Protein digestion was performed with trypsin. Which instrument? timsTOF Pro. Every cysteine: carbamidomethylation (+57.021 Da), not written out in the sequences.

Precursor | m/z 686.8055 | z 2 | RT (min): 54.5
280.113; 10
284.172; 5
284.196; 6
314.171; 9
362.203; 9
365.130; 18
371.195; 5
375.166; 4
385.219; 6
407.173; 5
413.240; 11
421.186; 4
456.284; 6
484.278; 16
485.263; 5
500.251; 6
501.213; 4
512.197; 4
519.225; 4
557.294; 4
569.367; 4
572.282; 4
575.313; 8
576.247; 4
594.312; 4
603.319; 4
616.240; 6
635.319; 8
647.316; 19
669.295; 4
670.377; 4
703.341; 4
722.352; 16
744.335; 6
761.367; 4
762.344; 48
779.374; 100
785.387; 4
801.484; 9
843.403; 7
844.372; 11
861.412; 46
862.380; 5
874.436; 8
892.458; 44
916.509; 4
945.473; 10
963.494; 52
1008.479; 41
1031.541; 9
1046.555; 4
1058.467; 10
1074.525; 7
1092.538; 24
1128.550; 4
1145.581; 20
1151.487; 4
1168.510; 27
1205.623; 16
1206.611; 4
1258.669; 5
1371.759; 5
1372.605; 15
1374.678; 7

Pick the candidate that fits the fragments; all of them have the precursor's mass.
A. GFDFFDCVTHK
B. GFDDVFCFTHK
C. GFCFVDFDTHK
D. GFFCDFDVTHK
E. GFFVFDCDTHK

Answer: C
b and y ions matched: 4 for A, 3 for B, 10 for C, 6 for D and 4 for E.

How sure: confident, 99%
Labelled peaks: 284.172 is y2+, 365.130 is b3+, 385.219 is y3+, 407.173 is internal-CFV, 500.251 is y4+, 501.213 is internal-FDTH, 512.197 is b4+, 576.247 is y9-NH3++, 647.316 is y5+, 744.335 is y6-H2O+, 762.344 is y6+, 843.403 is y7-H2O+, 861.412 is y7+, 1008.479 is y8+, 1151.487 is y9-NH3+, 1168.510 is y9+, 1372.605 is parent+